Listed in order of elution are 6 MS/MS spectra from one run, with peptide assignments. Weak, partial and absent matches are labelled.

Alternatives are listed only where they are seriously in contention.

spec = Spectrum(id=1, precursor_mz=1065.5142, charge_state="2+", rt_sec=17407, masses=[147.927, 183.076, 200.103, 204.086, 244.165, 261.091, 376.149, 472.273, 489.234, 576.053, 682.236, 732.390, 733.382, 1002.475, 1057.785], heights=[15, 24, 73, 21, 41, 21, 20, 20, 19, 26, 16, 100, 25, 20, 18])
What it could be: {"AQMEYFNTQTALPYDLPK": "low"}
Annotation: 183.076 -> b2-NH3 | 200.103 -> b2 | 244.165 -> y2 | 261.091 -> ME internal | 376.149 -> PYD internal | 472.273 -> y4 | 489.234 -> LPYD internal | 732.390 -> y6

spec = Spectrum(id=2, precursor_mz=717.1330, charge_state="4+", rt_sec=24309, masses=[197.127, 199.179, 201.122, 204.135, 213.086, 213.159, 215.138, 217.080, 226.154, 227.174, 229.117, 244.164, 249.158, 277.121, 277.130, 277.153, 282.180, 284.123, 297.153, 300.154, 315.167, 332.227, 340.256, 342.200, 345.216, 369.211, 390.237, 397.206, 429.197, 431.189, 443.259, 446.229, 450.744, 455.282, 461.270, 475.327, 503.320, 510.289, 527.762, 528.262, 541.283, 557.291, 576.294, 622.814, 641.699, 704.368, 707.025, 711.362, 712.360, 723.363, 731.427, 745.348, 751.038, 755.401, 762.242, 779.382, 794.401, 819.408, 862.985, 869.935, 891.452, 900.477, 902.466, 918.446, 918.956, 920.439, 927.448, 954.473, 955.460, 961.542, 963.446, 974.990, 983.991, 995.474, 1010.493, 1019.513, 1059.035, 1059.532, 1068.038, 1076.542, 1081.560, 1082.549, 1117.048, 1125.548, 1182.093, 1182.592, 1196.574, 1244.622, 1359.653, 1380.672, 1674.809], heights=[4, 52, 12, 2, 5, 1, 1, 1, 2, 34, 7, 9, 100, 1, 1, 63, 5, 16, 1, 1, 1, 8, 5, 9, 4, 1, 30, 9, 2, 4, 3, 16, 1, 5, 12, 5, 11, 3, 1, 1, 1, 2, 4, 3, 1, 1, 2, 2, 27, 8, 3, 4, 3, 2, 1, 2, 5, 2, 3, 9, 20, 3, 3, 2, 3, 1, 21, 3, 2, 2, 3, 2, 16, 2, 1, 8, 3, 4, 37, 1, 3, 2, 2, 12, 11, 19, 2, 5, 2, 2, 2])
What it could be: {"YIIILDPAIDTTRPAGTYPAFDEGKK": "high"}
Mass error: +2.4 ppm
Explained intensity: 87%
Annotation: 199.179 -> II-CO internal | 201.122 -> LD-CO internal | 213.086 -> DP internal | 217.080 -> DT internal | 227.174 -> II internal | 229.117 -> LD internal | 249.158 -> a2 | 277.153 -> b2 | 282.180 -> PAI internal | 284.123 -> DPA internal | 297.153 -> EGK-H2O internal | 300.154 -> AID internal | 315.167 -> EGK internal | 332.227 -> y3 | 340.256 -> III internal | 342.200 -> ILD internal | 390.237 -> b3 | 397.206 -> LDPA internal | 431.189 -> PAFD internal | 443.259 -> y4-H2O | 446.229 -> y8²⁺ | 455.282 -> IILD internal | 461.270 -> y4 | 475.327 -> a4 | 503.320 -> b4 | 527.762 -> y9²⁺ | 528.262 -> y9²⁺ isotope | 576.294 -> y5 | 712.360 -> y20³⁺ | 723.363 -> y6 | 731.427 -> b6 | 794.401 -> y7 | 819.408 -> y15²⁺ | 869.935 -> y16²⁺ | 891.452 -> y8 | 918.446 -> y17-H2O²⁺ | 918.956 -> y17-H2O²⁺ isotope | 927.448 -> y17²⁺ | 974.990 -> y18-H2O²⁺ | 983.991 -> y18²⁺ | 1019.513 -> y19²⁺ | 1059.035 -> y20-H2O²⁺ | 1059.532 -> y20-NH3²⁺ | 1068.038 -> y20²⁺ | 1125.548 -> y21²⁺ | 1182.093 -> y22²⁺ | 1182.592 -> y22²⁺ isotope | 1380.672 -> y13

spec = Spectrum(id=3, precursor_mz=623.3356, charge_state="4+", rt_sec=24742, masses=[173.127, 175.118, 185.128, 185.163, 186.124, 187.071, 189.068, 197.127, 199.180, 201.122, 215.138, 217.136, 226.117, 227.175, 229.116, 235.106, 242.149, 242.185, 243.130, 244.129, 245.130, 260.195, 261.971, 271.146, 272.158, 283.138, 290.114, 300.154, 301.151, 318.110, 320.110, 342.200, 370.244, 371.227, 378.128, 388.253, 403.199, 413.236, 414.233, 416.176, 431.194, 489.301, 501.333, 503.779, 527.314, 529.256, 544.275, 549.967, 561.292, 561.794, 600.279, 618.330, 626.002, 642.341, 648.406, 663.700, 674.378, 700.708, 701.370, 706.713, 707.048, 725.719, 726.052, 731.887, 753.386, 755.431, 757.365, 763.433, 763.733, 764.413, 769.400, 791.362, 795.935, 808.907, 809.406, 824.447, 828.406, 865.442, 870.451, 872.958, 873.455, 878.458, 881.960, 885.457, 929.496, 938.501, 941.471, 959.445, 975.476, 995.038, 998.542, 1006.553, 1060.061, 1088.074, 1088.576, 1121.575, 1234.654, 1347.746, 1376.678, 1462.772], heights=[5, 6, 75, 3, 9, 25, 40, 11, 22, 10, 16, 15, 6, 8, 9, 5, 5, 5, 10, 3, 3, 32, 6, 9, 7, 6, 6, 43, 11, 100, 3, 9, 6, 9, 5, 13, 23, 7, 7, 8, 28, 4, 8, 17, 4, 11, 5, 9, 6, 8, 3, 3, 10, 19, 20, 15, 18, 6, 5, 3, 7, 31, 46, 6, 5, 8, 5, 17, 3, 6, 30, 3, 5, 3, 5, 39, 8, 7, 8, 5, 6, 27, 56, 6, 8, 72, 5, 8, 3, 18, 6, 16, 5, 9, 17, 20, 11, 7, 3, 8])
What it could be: {"ALMGEIIDGKDLLDKDDFLQLK": "high"}
Mass error: +1.8 ppm
Explained intensity: 81%
Annotation: 185.128 -> b2 | 186.124 -> GK internal | 187.071 -> GE internal | 189.068 -> MG internal | 199.180 -> II-CO internal | 201.122 -> ID-CO internal | 215.138 -> EI-CO internal | 217.136 -> LM-CO internal | 227.175 -> II internal | 229.116 -> ID internal | 242.149 -> LQ internal | 242.185 -> y2-H2O | 243.130 -> EI internal | 244.129 -> KD internal | 245.130 -> LM internal | 260.195 -> y2 | 300.154 -> GEI internal | 301.151 -> DGK internal | 318.110 -> MGE internal | 342.200 -> IID internal | 370.244 -> y3-H2O | 371.227 -> y3-NH3 | 378.128 -> DDF internal | 388.253 -> y3 | 413.236 -> GEII internal | 414.233 -> IDGK internal | 416.176 -> DGKD internal | 431.194 -> LMGE internal | 501.333 -> y4 | 503.779 -> y8²⁺ | 549.967 -> y14³⁺ | 561.292 -> y9²⁺ | 561.794 -> y9²⁺ isotope | 626.002 -> y16³⁺ | 648.406 -> y5 | 663.700 -> y17³⁺ | 674.378 -> y11²⁺ | 706.713 -> y18³⁺ | 725.719 -> y19³⁺ | 726.052 -> y19³⁺ isotope | 731.887 -> y12²⁺ | 763.433 -> y6 | 769.400 -> y20³⁺ | 795.935 -> y13²⁺ | 824.447 -> y14²⁺ | 872.958 -> y15-H2O²⁺ | 873.455 -> y15-NH3²⁺ | 878.458 -> y7 | 881.960 -> y15²⁺ | 929.496 -> y16-H2O²⁺ | 938.501 -> y16²⁺ | 995.038 -> y17²⁺ | 1006.553 -> y8 | 1088.074 -> y19²⁺ | 1088.576 -> y19²⁺ isotope | 1121.575 -> y9 | 1234.654 -> y10 | 1347.746 -> y11 | 1462.772 -> y12

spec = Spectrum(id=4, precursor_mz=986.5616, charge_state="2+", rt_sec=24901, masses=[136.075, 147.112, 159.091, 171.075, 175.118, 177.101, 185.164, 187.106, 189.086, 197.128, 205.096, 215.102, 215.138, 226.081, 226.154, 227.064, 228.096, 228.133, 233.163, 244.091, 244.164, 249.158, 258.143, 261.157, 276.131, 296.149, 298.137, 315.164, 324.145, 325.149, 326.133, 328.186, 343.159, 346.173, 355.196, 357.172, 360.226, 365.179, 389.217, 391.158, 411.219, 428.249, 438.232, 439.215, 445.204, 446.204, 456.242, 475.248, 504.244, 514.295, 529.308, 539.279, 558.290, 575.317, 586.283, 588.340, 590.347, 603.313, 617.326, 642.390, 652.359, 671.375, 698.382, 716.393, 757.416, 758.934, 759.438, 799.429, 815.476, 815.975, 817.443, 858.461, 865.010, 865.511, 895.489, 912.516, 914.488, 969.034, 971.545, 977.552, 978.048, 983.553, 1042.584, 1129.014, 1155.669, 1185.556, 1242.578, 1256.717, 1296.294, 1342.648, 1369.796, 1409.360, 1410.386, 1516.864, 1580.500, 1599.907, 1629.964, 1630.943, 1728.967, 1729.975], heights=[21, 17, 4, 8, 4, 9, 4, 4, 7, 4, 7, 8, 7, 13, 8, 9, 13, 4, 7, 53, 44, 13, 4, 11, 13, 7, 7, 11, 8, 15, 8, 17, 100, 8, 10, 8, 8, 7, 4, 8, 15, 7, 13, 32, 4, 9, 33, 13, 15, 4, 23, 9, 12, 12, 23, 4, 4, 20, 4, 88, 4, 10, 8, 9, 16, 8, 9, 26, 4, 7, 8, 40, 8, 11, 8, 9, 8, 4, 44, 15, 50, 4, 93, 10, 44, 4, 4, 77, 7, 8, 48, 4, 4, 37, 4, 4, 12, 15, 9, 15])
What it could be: {"QDVLFLTIALTDIREPK": "high"}
Mass error: +2.3 ppm
Explained intensity: 75%
Annotation: 147.112 -> y1 | 187.106 -> DV-CO internal | 197.128 -> LT-H2O internal | 215.102 -> DV internal | 215.138 -> LT internal | 226.081 -> b2-H2O | 226.154 -> y2-H2O | 227.064 -> b2-NH3 | 233.163 -> LF-CO internal | 244.091 -> b2 | 244.164 -> y2 | 261.157 -> LF internal | 315.164 -> a3 | 325.149 -> b3-H2O | 326.133 -> b3-NH3 | 328.186 -> DVL internal | 343.159 -> b3 | 355.196 -> y3-H2O | 360.226 -> VLF internal | 428.249 -> a4 | 438.232 -> b4-H2O | 439.215 -> b4-NH3 | 456.242 -> b4 | 529.308 -> y4 | 575.317 -> a5 | 586.283 -> b5-NH3 | 603.313 -> b5 | 642.390 -> y5 | 698.382 -> b6-H2O | 716.393 -> b6 | 757.416 -> y6 | 758.934 -> y13²⁺ | 759.438 -> y13²⁺ isotope | 799.429 -> b7-H2O | 815.476 -> y14²⁺ | 815.975 -> y14²⁺ isotope | 817.443 -> b7 | 858.461 -> y7 | 865.010 -> y15²⁺ | 865.511 -> y15²⁺ isotope | 912.516 -> b8-H2O | 971.545 -> y8 | 977.552 -> precursor-H2O²⁺ | 978.048 -> precursor-NH3²⁺ | 983.553 -> b9-H2O | 1042.584 -> y9 | 1155.669 -> y10 | 1256.717 -> y11 | 1369.796 -> y12 | 1516.864 -> y13 | 1599.907 -> b14

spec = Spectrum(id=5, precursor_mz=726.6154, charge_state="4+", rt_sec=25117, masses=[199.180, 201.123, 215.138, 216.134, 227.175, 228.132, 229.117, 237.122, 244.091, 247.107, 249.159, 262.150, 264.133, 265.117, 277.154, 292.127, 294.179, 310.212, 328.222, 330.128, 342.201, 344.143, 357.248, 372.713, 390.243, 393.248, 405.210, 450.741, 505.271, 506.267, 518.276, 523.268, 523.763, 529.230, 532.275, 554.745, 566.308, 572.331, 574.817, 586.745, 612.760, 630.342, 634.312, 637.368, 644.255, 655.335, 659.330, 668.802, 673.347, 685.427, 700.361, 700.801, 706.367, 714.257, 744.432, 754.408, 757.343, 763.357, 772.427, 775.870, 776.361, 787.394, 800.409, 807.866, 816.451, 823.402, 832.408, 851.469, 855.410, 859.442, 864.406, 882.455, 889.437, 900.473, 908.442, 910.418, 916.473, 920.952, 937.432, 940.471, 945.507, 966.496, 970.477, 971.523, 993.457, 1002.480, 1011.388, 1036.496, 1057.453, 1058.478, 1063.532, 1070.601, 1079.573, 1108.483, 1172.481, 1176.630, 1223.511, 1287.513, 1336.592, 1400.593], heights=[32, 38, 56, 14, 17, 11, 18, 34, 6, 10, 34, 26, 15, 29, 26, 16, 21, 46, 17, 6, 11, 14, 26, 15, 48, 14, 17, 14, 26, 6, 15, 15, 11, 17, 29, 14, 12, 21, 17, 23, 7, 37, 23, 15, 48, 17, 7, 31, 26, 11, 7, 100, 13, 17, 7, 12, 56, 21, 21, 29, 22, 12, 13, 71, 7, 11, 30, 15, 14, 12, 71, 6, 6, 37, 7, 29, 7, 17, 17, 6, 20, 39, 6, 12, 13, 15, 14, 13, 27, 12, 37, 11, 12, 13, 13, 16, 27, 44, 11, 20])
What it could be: {"ISKDQTVQYILTLIDDM(ox)FEEDKSR": "high"}
Mass error: +1.9 ppm
Explained intensity: 70%
Annotation: 199.180 -> IL-CO internal | 201.123 -> b2 | 215.138 -> LT internal | 216.134 -> SK internal | 227.175 -> IL internal | 228.132 -> VQ internal | 229.117 -> ID internal | 244.091 -> DQ internal | 249.159 -> YI-CO internal | 262.150 -> y2 | 264.133 -> QY-CO internal | 277.154 -> YI internal | 292.127 -> QY internal | 310.212 -> ILT-H2O internal | 328.222 -> ILT internal | 342.201 -> LID internal | 344.143 -> IDD internal | 390.243 -> y3 | 405.210 -> QYI internal | 450.741 -> b8²⁺ | 505.271 -> y4 | 523.268 -> b9-H2O²⁺ | 523.763 -> b9-NH3²⁺ | 529.230 -> y8²⁺ | 532.275 -> b9²⁺ | 554.745 -> y9-CH4SO²⁺ | 586.745 -> y9²⁺ | 634.312 -> y5 | 644.255 -> y10²⁺ | 655.335 -> b6-H2O | 668.802 -> y11-CH4SO²⁺ | 673.347 -> b6 | 700.801 -> y11²⁺ | 754.408 -> b7-H2O | 757.343 -> y12²⁺ | 763.357 -> y6 | 775.870 -> y13-CH4SO²⁺ | 807.866 -> y13²⁺ | 832.408 -> y14-CH4SO²⁺ | 855.410 -> y14-H2O²⁺ | 864.406 -> y14²⁺ | 882.455 -> b8-H2O | 900.473 -> b8 | 910.418 -> y7 | 920.952 -> y15²⁺ | 970.477 -> y16-CH4SO²⁺ | 993.457 -> y8-CH4SO | 1002.480 -> y16²⁺ | 1057.453 -> y8 | 1063.532 -> b9 | 1108.483 -> y9-CH4SO | 1172.481 -> y9 | 1176.630 -> b10 | 1223.511 -> y10-CH4SO | 1287.513 -> y10 | 1336.592 -> y11-CH4SO | 1400.593 -> y11

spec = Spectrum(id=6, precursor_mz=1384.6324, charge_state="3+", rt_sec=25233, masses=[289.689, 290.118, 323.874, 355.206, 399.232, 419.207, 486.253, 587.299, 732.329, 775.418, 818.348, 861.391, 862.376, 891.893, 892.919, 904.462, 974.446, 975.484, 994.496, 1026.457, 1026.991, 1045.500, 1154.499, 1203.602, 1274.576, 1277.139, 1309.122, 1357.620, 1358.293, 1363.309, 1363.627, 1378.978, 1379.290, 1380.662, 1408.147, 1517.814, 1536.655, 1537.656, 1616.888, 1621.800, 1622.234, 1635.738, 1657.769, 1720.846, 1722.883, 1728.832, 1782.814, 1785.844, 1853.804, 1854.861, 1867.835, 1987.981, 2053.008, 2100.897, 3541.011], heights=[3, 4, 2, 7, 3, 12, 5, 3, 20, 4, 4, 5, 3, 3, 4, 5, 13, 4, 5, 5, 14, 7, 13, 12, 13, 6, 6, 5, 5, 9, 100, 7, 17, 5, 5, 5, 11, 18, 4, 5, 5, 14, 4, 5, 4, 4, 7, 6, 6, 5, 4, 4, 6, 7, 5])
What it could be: {"RLESMDEIANDFDVFAC(cam)SPGLGAFELLKDETMMPM(ox)R": "fairly high"}
Mass error: -1.6 ppm
Explained intensity: 63%
Annotation: 355.206 -> y3-CH4SO | 399.232 -> b3 | 419.207 -> y3 | 486.253 -> LKDE internal | 732.329 -> b6 | 861.391 -> b7 | 891.893 -> b15²⁺ | 892.919 -> y15²⁺ | 974.446 -> b8 | 1045.500 -> b9 | 1154.499 -> y9 | 1274.576 -> b11 | 1357.620 -> y24-NH3²⁺ | 1363.627 -> y11-NH3 | 1378.978 -> precursor-NH3³⁺ | 1380.662 -> y11 | 1536.655 -> b13 | 1537.656 -> b13 isotope | 1635.738 -> b14 | 1720.846 -> y15-CH4SO | 1782.814 -> b15 | 1853.804 -> b16 | 1987.981 -> y18-CH4SO | 2100.897 -> b18

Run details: Sample organism: Trichoplax sp. H2. The enzyme used for digestion was trypsin. Acquired on Q Exactive with HCD.